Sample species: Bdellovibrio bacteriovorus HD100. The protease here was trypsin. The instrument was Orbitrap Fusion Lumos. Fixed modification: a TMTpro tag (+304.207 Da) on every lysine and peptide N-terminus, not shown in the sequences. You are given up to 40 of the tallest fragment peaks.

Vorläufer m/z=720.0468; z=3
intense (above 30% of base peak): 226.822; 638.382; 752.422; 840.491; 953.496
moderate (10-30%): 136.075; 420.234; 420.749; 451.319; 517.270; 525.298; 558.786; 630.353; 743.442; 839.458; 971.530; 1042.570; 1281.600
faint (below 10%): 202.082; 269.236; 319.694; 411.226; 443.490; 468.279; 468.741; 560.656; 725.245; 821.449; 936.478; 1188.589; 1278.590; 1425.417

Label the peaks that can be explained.
517.270  y4
630.353  y5 +I
743.442  y6 +L
840.491  y7 +P
420.749  y7²⁺
971.530  y8 +M
1042.570  y9 +A
468.279  b1 +Y
525.298  b2 +G
638.382  b3 +I
752.422  b4 +N
839.458  b5 +S
953.496  b6 +N
821.449  b5-H2O
936.478  b6-NH3
202.082  internal-NS
136.075  imm Y

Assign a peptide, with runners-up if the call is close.
YGINSNYAMPLINVER [99%]